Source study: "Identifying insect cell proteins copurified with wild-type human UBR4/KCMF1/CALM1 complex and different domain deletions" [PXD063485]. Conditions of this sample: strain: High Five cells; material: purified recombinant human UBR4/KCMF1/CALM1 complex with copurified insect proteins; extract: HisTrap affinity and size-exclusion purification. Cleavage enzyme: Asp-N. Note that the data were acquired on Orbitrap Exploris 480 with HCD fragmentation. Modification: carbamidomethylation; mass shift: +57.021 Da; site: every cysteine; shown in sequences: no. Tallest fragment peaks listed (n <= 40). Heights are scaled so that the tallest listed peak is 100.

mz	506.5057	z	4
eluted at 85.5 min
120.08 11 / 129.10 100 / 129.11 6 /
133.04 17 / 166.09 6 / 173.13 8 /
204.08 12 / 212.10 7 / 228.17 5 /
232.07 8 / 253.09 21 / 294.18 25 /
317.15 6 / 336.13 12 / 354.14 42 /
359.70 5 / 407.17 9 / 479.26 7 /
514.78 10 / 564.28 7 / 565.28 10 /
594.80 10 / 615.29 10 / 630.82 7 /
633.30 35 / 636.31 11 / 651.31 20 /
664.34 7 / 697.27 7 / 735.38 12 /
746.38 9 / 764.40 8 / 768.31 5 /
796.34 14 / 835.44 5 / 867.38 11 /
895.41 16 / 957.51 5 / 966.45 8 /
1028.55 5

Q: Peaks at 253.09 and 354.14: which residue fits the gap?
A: The step is 101.05; threonine (T) has residue mass 101.05 and matches it.

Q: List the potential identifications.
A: DHTPLSLACAGGHVDVVKF, 99%

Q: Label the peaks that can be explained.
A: imm(F) 120.08, imm(C(cam)) 133.04, y1 166.09, AC-CO internal 204.08, VK internal 228.17, AC internal 232.07, b2 253.09, y2 294.18, b6-H2O++ 317.15, b3-H2O 336.13, b3 354.14, y9++ 479.26, y10++ 514.78, b5 564.28, y11++ 594.80, b6-H2O 633.30, b6 651.31, b7-H2O 746.38, b7 764.40, b8 835.44, y9 957.51, y10 1028.55

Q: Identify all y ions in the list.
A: y1, y2, y9, y10 and y11.